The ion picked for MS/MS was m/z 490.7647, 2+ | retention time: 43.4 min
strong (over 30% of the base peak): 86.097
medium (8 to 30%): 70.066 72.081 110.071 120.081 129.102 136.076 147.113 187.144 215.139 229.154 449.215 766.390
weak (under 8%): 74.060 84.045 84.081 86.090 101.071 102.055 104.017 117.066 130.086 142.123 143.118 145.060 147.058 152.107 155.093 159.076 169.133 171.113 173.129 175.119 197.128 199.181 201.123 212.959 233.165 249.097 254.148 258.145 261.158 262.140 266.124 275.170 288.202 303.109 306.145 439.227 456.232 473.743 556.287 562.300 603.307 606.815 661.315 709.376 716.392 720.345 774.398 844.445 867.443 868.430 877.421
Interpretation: LTGFLC(+71.04)QK
ID confidence: high
Lower-ranked matches: none found
Modifications: propionamide on C6
Intensity explained: 59%
Source protein: CD34 molecule (CD34, A0A3Q1LL53)
Position in protein: 214-221
Neutral mass: 979.515 Da
Residues the ladder does not order: none
Annotated peaks: 74.060 T immonium, 84.045 Q-17 immonium, 84.081 K-17 immonium, 86.097 L/I immonium, 101.071 Q immonium, 120.081 F immonium, 129.102 y1-18, 130.086 y1-17, 147.113 y1, 159.076 internal-TG, 187.144 a2, 197.128 b2-18, 215.139 b2, 233.165 internal-FL-28, 254.148 b3-18, 258.145 y2-17, 261.158 internal-FL, 275.170 y2, 303.109 internal-C(+71.04)Q, 306.145 internal-TGF, 449.215 y3, 562.300 y4, 709.376 y5, 766.390 y6, 867.443 y7

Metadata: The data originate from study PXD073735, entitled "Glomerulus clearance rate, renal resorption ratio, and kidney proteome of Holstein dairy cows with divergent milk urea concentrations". Biological source: Bos taurus. Proteolysis was carried out with trypsin. The mass spectrometer used for acquisition was Q Exactive HF.